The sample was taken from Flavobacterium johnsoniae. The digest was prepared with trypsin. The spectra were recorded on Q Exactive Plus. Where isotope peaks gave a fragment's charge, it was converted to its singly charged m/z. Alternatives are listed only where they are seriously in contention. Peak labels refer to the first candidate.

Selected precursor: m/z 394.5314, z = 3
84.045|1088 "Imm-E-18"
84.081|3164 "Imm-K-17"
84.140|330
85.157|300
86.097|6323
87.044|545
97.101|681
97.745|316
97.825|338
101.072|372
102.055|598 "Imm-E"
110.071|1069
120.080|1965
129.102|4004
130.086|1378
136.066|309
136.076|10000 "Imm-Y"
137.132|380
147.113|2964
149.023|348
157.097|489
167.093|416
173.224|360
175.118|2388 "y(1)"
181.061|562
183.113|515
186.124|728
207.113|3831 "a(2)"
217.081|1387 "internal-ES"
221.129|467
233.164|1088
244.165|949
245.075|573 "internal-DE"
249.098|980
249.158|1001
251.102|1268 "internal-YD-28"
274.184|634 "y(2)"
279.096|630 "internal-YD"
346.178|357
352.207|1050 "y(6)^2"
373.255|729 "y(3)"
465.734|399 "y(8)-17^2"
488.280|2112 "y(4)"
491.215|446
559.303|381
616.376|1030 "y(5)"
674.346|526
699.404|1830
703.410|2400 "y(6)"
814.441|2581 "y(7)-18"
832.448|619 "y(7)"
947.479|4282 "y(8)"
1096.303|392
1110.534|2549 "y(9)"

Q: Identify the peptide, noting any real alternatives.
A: AYDESKDVVR
P(correct): 99%

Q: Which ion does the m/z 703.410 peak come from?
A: The ion y(6) gives the peak at m/z 703.410; it corresponds to the last 6 residues (SKDVVR), charge 1+.

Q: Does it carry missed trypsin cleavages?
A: Uncut after K6; total 1.

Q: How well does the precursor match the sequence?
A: The calculated m/z is 394.5314, so the error is 0.0 ppm.

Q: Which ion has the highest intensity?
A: The ion Imm-Y gives the peak at m/z 136.076; it corresponds to the immonium ion of tyrosine.